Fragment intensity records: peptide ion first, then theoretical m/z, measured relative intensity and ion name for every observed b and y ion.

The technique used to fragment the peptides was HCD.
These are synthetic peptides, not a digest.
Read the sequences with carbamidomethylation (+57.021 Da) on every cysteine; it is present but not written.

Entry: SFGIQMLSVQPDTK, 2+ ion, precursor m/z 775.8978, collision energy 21
    147.113=4 y1+
    235.108=11 b2+
    248.160=11 y2+
    292.129=30 b3+
    405.213=30 b4+
    460.240=100 y4+
    533.272=15 b5+
    573.795=11 y10++
    588.299=33 y5+
    630.337=7 y11++
    658.848=7 y12++
    664.312=19 b6+
    687.367=19 y6+
    732.382=4 y13++
    774.399=67 y7+
    777.396=26 b7+
    864.428=7 b8+
    887.483=48 y8+
    963.497=11 b9+
    1018.524=48 y9+
    1091.555=30 b10+
    1146.582=59 y10+
    1316.688=15 y12+

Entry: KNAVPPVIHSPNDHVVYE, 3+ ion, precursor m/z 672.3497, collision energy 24
    148.060=43 y1+
    243.145=9 b2+
    311.124=98 y2+
    314.182=4 b3+
    410.192=17 y3+
    413.251=36 b4+
    478.787=47 b9++
    522.303=47 b10++
    598.770=21 y10++
    646.320=6 y5+
    655.312=13 y11++
    685.365=23 b13++
    706.425=30 b7+
    753.894=70 b14++
    801.899=100 y14++
    803.428=83 b15++
    819.509=34 b8+
    851.433=11 y15++
    852.963=100 b16++
    886.952=15 y16++
    943.973=40 y17++
    972.442=26 y8+
    1059.474=19 y9+

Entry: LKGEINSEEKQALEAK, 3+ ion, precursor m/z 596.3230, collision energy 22
    147.113=2 y1+
    218.150=12 y2+
    242.186=16 b2+
    394.237=1 y7++
    428.250=1 b4+
    458.759=5 y8++
    564.798=1 b10++
    623.817=2 y11++
    659.372=2 y6+
    680.359=5 y12++
    720.888=1 b13++
    744.881=3 y13++
    773.391=100 y14++
    785.410=16 b14++
    820.928=3 b15++
    837.439=4 y15++
    871.452=2 b8+
    1000.495=1 b9+

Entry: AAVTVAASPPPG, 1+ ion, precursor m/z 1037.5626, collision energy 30
    173.092=9 y2+
    270.145=31 y3+
    343.198=4 b4+
    367.198=100 y4+
    442.266=3 b5+
    454.230=4 y5+
    513.303=3 b6+
    671.372=2 b8+

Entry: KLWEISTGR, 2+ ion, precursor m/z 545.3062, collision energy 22
    175.119=2 y1+
    232.140=2 y2+
    242.186=32 b2+
    333.188=4 y3+
    420.220=23 y4+
    424.717=6 y7++
    428.266=13 b3+
    481.259=6 y8++
    533.304=30 y5+
    557.308=13 b4+
    662.347=32 y6+
    670.392=11 b5+
    757.424=2 b6+
    848.426=100 y7+
    858.472=1 b7+
    961.510=60 y8+

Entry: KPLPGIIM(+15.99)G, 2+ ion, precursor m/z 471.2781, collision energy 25
    223.075=81 y2+
    226.155=13 b2+
    303.702=1 b6++
    336.159=24 y3+
    339.239=41 b3+
    360.244=15 b7++
    433.762=51 b8++
    436.292=2 b4+
    493.313=3 b5+
    506.264=1 y5+
    603.317=31 y6+
    606.397=49 b6+
    716.401=7 y7+
    719.481=100 b7+
    813.454=1 y8+

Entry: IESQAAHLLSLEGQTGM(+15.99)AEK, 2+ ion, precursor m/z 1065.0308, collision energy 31
    147.113=12 y1+
    243.134=34 b2+
    276.155=11 y2+
    347.193=38 y3+
    494.228=9 y4+
    529.262=17 b5+
    551.249=12 y5+
    600.299=26 b6+
    652.297=17 y6+
    737.358=86 b7+
    837.377=17 y8+
    850.442=100 b8+
    943.967=14 y18++
    963.526=63 b9+
    966.420=11 y9+
    1050.558=31 b10+
    1079.504=15 y10+
    1163.642=11 b11+
    1166.536=54 y11+
    1279.620=52 y12+
    1292.684=40 b12+
    1392.704=29 y13+
    1477.765=28 b14+
    1529.763=31 y14+
    1578.812=9 b15+

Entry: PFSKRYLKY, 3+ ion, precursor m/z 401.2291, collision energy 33
    182.081=100 y1+
    245.128=19 b2+
    310.176=44 y2+
    435.763=6 y6++
    446.756=10 b7++
    479.279=55 y7++
    510.803=16 b8++
    552.814=76 y8++
    616.357=8 b5+
    742.425=14 y5+
    779.420=9 b6+
    870.520=23 y6+
    892.504=9 b7+
    957.552=26 y7+

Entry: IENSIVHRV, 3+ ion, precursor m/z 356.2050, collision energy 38
    206.127=8 y3++
    243.134=8 b2+
    255.661=4 y4++
    274.187=20 y2+
    357.177=2 b3+
    411.246=100 y3+
    510.315=75 y4+
    623.399=15 y5+
    710.431=17 y6+
    824.474=3 y7+

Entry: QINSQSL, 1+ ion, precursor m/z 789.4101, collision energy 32
    132.102=18 y1+
    219.134=12 y2+
    242.150=100 b2+
    347.193=29 y3+
    356.193=96 b3+
    434.225=14 y4+
    443.225=63 b4+
    548.267=31 y5+
    571.283=24 b5+
    658.315=24 b6+

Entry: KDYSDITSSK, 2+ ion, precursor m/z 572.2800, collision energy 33
    147.113=29 y1+
    234.145=40 y2+
    244.129=29 b2+
    321.177=47 y3+
    407.193=13 b3+
    412.195=3 b7++
    422.225=50 y4+
    494.225=4 b4+
    535.309=35 y5+
    609.251=22 b5+
    650.336=18 y6+
    722.336=12 b6+
    737.368=43 y7+
    823.383=7 b7+
    900.431=66 y8+
    910.415=6 b8+
    997.447=12 b9+
    1015.458=100 y9+

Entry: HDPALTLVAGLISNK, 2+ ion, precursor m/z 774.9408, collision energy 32
    147.113=3 y1+
    253.093=100 b2+
    261.156=4 y2+
    348.188=12 y3+
    421.183=3 b4+
    424.237=2 b8++
    459.756=2 b9++
    461.272=5 y4+
    488.267=2 b10++
    534.267=5 b5+
    574.356=2 y5+
    631.377=9 y6+
    635.315=2 b6+
    648.898=2 y13++
    702.414=11 y7+
    748.399=3 b7+
    801.483=8 y8+
    847.467=4 b8+
    914.567=6 y9+
    918.504=4 b9+
    975.526=6 b10+
    1015.615=11 y10+
    1088.610=5 b11+
    1128.699=4 y11+
    1199.736=2 y12+
    1201.694=2 b12+
    1296.789=54 y13+
    1411.816=5 y14+

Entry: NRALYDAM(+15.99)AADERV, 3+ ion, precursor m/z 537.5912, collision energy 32
    118.086=3 y1+
    271.151=5 b2+
    274.187=9 y2+
    309.672=2 b5++
    342.188=5 b3+
    367.185=10 b6++
    402.704=23 b7++
    403.230=72 y3+
    404.187=8 y7++
    439.705=2 y8++
    455.272=35 b4+
    476.221=11 b8++
    518.257=48 y4+
    589.294=69 y5+
    618.336=19 b5+
    660.331=100 y6+
    733.363=94 b6+
    804.400=96 b7+
    807.367=16 y7+
    878.404=2 y8+
    951.435=8 b8+
    993.431=2 y9+